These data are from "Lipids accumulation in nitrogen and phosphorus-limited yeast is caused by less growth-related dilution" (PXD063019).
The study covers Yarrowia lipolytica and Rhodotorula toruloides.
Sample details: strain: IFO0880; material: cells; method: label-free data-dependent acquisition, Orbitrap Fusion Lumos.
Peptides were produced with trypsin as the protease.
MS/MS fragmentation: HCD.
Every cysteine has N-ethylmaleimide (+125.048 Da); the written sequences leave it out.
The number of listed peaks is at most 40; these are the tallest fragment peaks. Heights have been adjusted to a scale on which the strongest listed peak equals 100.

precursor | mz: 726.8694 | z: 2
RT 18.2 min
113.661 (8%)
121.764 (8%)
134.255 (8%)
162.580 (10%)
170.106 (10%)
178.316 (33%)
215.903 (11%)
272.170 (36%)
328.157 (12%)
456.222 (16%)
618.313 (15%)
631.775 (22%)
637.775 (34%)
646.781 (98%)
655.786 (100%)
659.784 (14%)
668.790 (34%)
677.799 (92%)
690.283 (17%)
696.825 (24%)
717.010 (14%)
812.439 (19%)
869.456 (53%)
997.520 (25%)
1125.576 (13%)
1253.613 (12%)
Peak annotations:
| m/z | ion |
|---|---|
| 272.170 | y(2) |
| 328.157 | b(3) |
| 456.222 | b(4) |
| 812.439 | y(9) |
| 869.456 | y(10) |
| 997.520 | y(11) |
| 1125.576 | y(12) |
| 1253.613 | y(13) |
Candidates:
- AQQQQGGGGAAQVPR	0.90
Calculated monoisotopic mass: 1451.7229 Da; Mass error: +0.9 ppm; Intensity explained: 25%; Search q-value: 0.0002; Protein: RING-type E3 ubiquitin transferase (FGENESH: predicted gene_4.125, A0A0K3CC63); Protein positions: 70-84; Neutral mass: 1451.724 Da; Residues whose order the peaks leave open: A1-Q2, G7-V13, P14-R15